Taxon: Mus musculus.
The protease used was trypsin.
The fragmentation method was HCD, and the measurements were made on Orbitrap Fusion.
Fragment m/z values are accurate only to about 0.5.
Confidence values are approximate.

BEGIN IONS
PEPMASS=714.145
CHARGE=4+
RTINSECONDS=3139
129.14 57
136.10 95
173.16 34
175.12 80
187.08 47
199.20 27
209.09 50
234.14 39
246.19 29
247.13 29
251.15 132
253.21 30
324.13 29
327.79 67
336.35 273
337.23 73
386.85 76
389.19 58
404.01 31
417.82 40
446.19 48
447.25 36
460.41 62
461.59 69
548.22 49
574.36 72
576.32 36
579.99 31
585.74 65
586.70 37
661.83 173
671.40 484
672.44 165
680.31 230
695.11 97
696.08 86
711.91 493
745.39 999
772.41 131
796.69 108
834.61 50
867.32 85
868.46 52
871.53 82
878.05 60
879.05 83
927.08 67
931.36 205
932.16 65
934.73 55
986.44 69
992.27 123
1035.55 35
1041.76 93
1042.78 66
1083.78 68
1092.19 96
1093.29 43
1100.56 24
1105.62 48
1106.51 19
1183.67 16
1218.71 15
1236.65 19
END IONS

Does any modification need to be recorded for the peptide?
Modifications to report: none.

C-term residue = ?
R = arginine.

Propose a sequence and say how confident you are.
LHTIKQIIDQDKHALLDVTPNAVDR (prob. 0.99)

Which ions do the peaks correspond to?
{"y1": 175.12, "b2": 251.15, "y6^2": 336.35, "y7^2": 386.85, "y3": 389.19, "b7^2": 417.82, "y4": 460.41, "y5": 574.36, "b5-NH3": 576.32, "b17^3": 661.83, "y6": 671.40, "y6 isotope": 672.44, "b18^3": 695.11, "y19^3": 711.91, "y7": 772.41, "b7": 834.61, "y8": 871.53, "b15^2": 878.05, "b16^2": 934.73, "y9": 986.44, "b17^2": 992.27, "b18^2": 1041.76, "b19^2": 1092.19}

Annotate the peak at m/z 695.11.
m/z 695.11: b18^3, the first 18 residues (LHTIKQIIDQDKHALLDV), charge 3+.